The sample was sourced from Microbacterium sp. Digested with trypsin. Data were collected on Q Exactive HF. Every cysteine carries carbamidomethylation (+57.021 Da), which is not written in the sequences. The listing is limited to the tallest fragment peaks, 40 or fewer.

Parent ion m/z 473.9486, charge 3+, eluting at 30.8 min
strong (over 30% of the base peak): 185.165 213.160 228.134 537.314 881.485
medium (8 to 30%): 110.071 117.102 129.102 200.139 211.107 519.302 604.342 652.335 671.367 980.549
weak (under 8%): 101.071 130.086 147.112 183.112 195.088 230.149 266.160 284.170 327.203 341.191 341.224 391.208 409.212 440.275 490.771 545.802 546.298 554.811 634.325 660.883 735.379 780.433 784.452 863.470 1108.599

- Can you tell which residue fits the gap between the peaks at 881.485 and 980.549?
  Gap 99.064: valine (V), residue mass 99.068.

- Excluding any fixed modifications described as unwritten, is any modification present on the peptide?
  No modifications to list.

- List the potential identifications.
  VLVQVTKDPVGHK
How sure: 0.99

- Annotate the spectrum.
  * 101.071 = imm. Q
* 110.071 = imm. H
* 129.102 = y1-H2O
* 130.086 = y1-NH3
* 147.112 = y1
* 185.165 = a2
* 195.088 = int(GH)
* 200.139 = int(VQ-CO)
* 213.160 = b2
* 228.134 = int(VQ)
* 230.149 = int(TK)
* 266.160 = y2-H2O
* 284.170 = y2
* 327.203 = int(VQV)
* 341.191 = y3
* 391.208 = int(PVGH)
* 490.771 = y9^2
* 537.314 = y5
* 545.802 = y10-H2O^2
* 546.298 = y10-NH3^2
* 554.811 = y10^2
* 604.342 = y11^2
* 634.325 = y6-H2O
* 652.335 = y6
* 660.883 = y12^2
* 780.433 = y7
* 863.470 = y8-H2O
* 881.485 = y8
* 980.549 = y9
* 1108.599 = y10